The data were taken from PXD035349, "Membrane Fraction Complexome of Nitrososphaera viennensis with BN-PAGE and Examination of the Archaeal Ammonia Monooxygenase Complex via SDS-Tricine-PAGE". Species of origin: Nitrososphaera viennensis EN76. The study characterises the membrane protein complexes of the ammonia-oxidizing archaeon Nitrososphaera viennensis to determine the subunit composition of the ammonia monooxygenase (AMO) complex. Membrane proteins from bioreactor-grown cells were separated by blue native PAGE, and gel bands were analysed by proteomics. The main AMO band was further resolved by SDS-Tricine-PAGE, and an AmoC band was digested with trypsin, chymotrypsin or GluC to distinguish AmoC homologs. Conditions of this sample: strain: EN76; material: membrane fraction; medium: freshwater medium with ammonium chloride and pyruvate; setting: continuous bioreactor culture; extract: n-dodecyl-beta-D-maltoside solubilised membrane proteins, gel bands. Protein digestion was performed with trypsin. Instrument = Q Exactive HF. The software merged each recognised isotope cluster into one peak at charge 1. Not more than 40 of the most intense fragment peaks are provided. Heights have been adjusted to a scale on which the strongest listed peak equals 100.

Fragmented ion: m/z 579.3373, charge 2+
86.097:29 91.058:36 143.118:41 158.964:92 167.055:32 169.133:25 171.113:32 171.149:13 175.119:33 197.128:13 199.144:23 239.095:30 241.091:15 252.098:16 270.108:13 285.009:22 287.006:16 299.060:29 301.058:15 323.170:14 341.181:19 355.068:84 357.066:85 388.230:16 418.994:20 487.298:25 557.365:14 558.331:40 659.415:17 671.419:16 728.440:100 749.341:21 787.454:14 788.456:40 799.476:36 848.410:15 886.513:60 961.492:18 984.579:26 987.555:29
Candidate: GITSAGLAVAAAR [99%]
Molecular formula: C49H88N16O16
Precursor mass error: +3.1 ppm
Share of listed intensity explained: 39%
Bonds covered: 9 of 12
Species: Nitrososphaera viennensis
Measured neutral mass: 1156.660 Da
Ion assignments:
86.097 29 imm(L/I)
91.058 36 unassigned
143.118 41 a2
158.964 92 unassigned
167.055 32 unassigned
169.133 25 unassigned
171.113 32 b2
171.149 13 unassigned
175.119 33 y1
197.128 13 unassigned
199.144 23 unassigned
239.095 30 unassigned
241.091 15 unassigned
252.098 16 unassigned
270.108 13 unassigned
285.009 22 unassigned
287.006 16 unassigned
299.060 29 unassigned
301.058 15 unassigned
323.170 14 unassigned
341.181 19 b4-H2O
355.068 84 unassigned
357.066 85 unassigned
388.230 16 y4
418.994 20 unassigned
487.298 25 y5
557.365 14 unassigned
558.331 40 y6
659.415 17 unassigned
671.419 16 y7
728.440 100 y8
749.341 21 unassigned
787.454 14 unassigned
788.456 40 unassigned
799.476 36 y9
848.410 15 unassigned
886.513 60 y10
961.492 18 unassigned
984.579 26 unassigned
987.555 29 y11